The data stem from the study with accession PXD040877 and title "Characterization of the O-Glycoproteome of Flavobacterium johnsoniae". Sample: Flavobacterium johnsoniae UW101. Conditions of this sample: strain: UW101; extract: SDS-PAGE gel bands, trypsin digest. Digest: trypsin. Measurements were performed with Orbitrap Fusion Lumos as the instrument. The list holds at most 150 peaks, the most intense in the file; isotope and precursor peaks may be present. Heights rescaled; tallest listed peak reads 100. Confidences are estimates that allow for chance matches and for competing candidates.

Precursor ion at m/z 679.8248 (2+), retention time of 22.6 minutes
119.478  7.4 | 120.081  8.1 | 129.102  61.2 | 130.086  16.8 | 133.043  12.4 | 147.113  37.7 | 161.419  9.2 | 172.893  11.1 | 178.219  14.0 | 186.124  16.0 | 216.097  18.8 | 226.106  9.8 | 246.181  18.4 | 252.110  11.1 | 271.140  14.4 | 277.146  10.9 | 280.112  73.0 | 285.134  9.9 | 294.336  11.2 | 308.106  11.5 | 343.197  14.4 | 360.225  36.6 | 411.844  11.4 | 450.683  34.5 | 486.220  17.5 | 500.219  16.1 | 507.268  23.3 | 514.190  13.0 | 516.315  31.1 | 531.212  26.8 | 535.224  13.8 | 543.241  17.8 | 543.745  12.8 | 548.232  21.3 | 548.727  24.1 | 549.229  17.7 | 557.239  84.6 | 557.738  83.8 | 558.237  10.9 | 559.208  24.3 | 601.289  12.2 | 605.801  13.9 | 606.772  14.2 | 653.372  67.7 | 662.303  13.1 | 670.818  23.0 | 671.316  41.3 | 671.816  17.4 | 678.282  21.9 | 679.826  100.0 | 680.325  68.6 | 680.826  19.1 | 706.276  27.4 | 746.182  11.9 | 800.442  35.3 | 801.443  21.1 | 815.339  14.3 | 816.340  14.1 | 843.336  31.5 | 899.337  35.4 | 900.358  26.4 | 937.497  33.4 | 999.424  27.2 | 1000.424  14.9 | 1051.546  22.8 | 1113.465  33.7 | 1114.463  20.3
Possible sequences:
#1 C[Carbamidomethyl]FNHFHGVNVK: firm
PTMs: carbamidomethylation on C1
Chemical formula: C61H87N19O15S
Error: +0.1 ppm
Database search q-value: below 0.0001
Protein: L-Ala-D/L-amino acid epimerase (Fjoh_2168, A5FHW9)
Observed mass: 1357.635 Da
Order taken from the database: C1-F2
Peak labels: 147.113 is y1, 246.181 is y2, 360.225 is y3, 516.315 is y5, 653.372 is y6, 800.442 is y7, 937.497 is y8, 1051.546 is y9, 308.106 is b2, 559.208 is b4, 706.276 is b5, 843.336 is b6, 900.358 is b7, 450.683 is b7²⁺, 999.424 is b8, 500.219 is b8²⁺, 1113.465 is b9, 557.239 is b9²⁺, 606.772 is b10²⁺, 129.102 is y1-H2O, 130.086 is y1-NH3, 343.197 is y3-NH3, 548.232 is b9-H2O²⁺, 548.727 is b9-NH3²⁺, 133.043 is a1, 280.112 is a2, 531.212 is a4, 678.282 is a5, 815.339 is a6, 670.818 is precursor-H2O²⁺, 671.316 is precursor-NH3²⁺, 679.826 is precursor²⁺, 252.110 is internal NH, 271.140 is internal GVN, 285.134 is internal HF, 120.081 is F immonium, 549.229 is b9-NH3²⁺+i, 557.738 is b9²⁺+i, 558.237 is b9²⁺+2i, 671.816 is precursor-NH3²⁺+i, 680.325 is precursor²⁺+i, 680.826 is precursor²⁺+2i, 801.443 is y7+i, 816.340 is a6+i, 1000.424 is b8+i, 1114.463 is b9+i